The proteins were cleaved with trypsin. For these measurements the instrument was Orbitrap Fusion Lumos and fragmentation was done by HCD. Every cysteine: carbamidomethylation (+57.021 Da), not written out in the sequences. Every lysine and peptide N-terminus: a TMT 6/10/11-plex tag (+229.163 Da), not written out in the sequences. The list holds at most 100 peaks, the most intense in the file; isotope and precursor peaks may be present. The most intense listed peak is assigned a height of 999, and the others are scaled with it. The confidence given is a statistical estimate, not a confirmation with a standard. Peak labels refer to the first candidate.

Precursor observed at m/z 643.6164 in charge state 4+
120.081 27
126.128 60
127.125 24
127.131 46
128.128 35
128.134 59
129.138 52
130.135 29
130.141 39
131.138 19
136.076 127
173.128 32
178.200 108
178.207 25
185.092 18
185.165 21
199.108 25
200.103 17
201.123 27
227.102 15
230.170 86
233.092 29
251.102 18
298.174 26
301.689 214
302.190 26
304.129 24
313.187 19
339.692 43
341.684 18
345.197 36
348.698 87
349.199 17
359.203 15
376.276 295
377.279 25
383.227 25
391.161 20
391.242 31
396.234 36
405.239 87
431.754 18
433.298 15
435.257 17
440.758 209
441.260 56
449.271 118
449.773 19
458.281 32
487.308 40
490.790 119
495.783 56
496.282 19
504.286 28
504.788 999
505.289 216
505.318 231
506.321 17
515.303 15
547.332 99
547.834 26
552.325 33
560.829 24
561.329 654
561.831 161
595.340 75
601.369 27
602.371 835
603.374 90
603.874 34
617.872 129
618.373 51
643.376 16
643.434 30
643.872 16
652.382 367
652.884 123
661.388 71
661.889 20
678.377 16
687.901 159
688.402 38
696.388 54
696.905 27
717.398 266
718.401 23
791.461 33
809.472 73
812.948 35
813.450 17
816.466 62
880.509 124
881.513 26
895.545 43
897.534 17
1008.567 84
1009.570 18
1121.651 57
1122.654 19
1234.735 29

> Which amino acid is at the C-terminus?
K, lysine.

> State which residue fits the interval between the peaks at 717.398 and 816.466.
It works out to 99.068, which fits valine (V) (residue mass 99.068).

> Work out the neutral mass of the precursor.
With 1.00728 as the proton mass, (m/z − 1.00728) × 4 = 2570.436 Da.

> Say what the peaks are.
504.788 is b7++, 602.371 is y3, 561.329 is b8++, 652.382 is b10-H2O++, 376.276 is y1, 717.398 is y4, 505.318 is y2, 505.289 is b7++ M+1, 301.689 is y3++, 440.758 is b6++, 561.831 is b8++ M+1, 687.901 is b11-H2O++, 617.872 is b9++, 136.076 is imm. Y, 880.509 is b6, 652.884 is b10-H2O++ M+1, 603.374 is y3 M+1, 348.698 is b4++, 405.239 is b5++, 230.170 is whole tag, 1008.567 is b7, 595.340 is b3, 809.472 is b5, 661.388 is b10++, 816.466 is y5, 126.128 is reporter ion, 128.134 is reporter ion, 1121.651 is b8, 441.260 is b6++ M+1, 495.783 is b7-H2O++, 696.388 is b4, 129.138 is reporter ion, 618.373 is b9++ M+1, 127.131 is reporter ion, 339.692 is b4-H2O++, 487.308 is y2-H2O, 130.141 is reporter ion, 688.402 is b11-H2O++ M+1, 396.234 is b5-H2O++, 345.197 is b1, 128.128 is reporter ion, 812.948 is b13-H2O++, 791.461 is b5-H2O, 552.325 is b8-H2O++, 173.128 is int. IS-CO, 458.281 is b2, 1234.735 is b9, 233.092 is int. YS-H2O, 130.135 is reporter ion, 696.905 is b11++, 201.123 is int. IS, 298.174 is b3++, 302.190 is y3++ M+1, 881.513 is b6 M+1, 199.108 is int. PE-CO, 377.279 is y1 M+1, 127.125 is reporter ion, 718.401 is y4 M+1, 661.889 is b10++ M+1, 313.187 is int. LAQ, 496.282 is b7-H2O++ M+1, 1122.654 is b8 M+1, 131.138 is reporter ion, 431.754 is b6-H2O++, 251.102 is int. YS, 1009.570 is b7 M+1, 200.103 is int. AQ, 813.450 is b13-H2O++ M+1, 506.321 is y2 M+1, 349.199 is b4++ M+1, 678.377 is b4-H2O, 227.102 is int. PE, 359.203 is y4++

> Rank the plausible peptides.
DIHTLAQLISAYSLVDPEK 99%

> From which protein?
Signal recognition particle subunit SRP72 (Srp72, F8VQC1), residues 480 to 498.